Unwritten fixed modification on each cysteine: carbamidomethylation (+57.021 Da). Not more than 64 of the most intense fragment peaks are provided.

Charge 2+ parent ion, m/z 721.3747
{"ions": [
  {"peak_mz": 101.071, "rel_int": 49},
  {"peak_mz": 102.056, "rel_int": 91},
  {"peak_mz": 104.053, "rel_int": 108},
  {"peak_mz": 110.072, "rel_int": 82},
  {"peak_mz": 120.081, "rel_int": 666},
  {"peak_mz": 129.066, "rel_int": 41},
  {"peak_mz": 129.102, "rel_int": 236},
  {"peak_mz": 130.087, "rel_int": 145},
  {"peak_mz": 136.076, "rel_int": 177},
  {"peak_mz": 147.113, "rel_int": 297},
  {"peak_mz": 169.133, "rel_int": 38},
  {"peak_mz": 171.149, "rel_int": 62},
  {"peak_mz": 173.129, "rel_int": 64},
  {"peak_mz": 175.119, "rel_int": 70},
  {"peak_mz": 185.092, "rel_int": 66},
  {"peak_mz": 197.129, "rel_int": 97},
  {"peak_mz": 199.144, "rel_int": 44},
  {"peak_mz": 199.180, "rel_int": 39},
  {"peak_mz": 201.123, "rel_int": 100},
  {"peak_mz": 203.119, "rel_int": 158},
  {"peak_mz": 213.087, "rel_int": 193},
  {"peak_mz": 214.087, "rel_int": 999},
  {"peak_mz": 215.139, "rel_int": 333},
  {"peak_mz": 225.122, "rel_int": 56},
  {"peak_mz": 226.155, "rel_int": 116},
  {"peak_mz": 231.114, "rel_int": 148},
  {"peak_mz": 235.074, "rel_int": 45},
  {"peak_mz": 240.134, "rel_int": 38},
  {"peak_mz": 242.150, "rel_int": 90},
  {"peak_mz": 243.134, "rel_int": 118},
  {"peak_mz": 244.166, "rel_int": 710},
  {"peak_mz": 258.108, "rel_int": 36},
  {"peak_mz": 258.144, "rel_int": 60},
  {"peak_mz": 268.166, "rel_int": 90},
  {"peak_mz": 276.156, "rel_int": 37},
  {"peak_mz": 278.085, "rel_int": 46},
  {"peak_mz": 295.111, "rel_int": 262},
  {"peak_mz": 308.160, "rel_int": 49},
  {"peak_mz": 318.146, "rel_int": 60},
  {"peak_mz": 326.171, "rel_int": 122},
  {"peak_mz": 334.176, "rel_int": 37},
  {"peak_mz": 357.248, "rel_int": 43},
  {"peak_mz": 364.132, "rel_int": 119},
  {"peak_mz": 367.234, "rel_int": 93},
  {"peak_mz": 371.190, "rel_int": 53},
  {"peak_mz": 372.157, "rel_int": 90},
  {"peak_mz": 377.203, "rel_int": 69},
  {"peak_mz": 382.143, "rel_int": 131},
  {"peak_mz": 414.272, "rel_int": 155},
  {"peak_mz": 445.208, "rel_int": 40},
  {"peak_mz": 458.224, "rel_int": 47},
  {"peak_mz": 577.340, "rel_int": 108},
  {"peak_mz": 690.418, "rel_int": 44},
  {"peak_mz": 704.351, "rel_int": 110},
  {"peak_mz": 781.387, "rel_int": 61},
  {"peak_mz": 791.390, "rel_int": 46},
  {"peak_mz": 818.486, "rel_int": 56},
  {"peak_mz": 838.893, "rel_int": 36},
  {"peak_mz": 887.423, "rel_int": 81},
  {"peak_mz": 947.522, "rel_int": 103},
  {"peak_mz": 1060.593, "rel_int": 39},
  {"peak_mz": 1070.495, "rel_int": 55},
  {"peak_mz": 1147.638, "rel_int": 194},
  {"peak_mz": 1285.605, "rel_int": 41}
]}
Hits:
- FM(+15.99)SLEQLYGLPK, almost certain, 99%
Modified residues: oxidation on M2
Monoisotopic mass: 1440.7323 Da
Error: +1.8 ppm
Explained intensity: 63%
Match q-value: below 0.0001
Precursor neutral mass: 1440.735 Da
Peak assignments: 244.17 = y2; 120.08 = F immonium; 215.14 = int LE-CO; 147.11 = y1; 295.11 = b2; 129.10 = y1-H2O; 1147.64 = y10; 136.08 = Y immonium; 414.27 = y4; 231.11 = b2-CH4SO; 130.09 = y1-NH3; 382.14 = b3; 364.13 = b3-H2O; 243.13 = int LE; 226.16 = y2-H2O; 104.05 = M immonium; 577.34 = y5; 947.52 = y8; 201.12 = int SL; 102.06 = E immonium; 242.15 = int QL; 268.17 = int GLP; 173.13 = int SL-CO; 318.15 = b3-CH4SO; 225.12 = int LE-H2O; 818.49 = y7; 371.19 = int LEQ; 101.07 = Q immonium; 458.22 = int SLEQ; 235.07 = int M(+15.99)S; 690.42 = y6; 357.25 = y3; 1060.59 = y9; 334.18 = int LYG; 258.11 = int EQ

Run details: The study covers Caenorhabditis elegans and Homo sapiens. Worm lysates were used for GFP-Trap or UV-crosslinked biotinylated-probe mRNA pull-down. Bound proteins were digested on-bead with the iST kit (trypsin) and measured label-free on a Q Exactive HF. The protein sample was treated with trypsin for digestion. Instrument and fragmentation method: Q Exactive HF, HCD.